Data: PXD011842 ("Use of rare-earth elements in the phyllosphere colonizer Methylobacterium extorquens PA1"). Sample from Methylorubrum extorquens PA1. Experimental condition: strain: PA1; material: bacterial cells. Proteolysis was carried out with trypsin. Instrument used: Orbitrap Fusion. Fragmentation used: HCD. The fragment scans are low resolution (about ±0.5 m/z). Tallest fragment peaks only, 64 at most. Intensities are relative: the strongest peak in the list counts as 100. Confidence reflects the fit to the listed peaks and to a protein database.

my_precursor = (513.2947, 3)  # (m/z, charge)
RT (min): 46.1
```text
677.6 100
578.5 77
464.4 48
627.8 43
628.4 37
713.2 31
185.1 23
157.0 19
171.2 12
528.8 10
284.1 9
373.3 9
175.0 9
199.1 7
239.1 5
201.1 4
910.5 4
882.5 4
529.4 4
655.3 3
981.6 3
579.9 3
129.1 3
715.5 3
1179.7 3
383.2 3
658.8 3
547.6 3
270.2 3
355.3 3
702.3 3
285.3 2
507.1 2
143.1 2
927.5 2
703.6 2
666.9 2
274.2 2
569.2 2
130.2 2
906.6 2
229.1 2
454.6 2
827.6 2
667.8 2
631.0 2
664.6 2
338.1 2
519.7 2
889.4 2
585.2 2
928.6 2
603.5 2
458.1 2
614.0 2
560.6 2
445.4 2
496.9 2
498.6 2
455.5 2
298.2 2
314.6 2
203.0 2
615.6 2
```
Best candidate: LAVVVEPGREDVVR (almost certain)
Mods: none | Molecular formula: C67H116N20O21 | Calculated mass: 1536.8624 Da | Precursor mass error: -0.1 ppm | Matched intensity: 70% | Bond coverage: 9 of 13 | Observed mass: 1536.862 Da
Matched peaks:
m/z 175.0: y(1)
m/z 274.2: y(2)
m/z 373.3: y(3)
m/z 927.5: y(8)
m/z 464.4: y(8)^2+
m/z 528.8: y(9)^2+
m/z 578.5: y(10)^2+
m/z 627.8: y(11)^2+
m/z 677.6: y(12)^2+
m/z 713.2: y(13)^2+
m/z 185.1: b(2)
m/z 284.1: b(3)
m/z 910.5: y(8)-NH3
m/z 569.2: y(10)-H2O^2+
m/z 157.0: a(2) or y(1)-H2O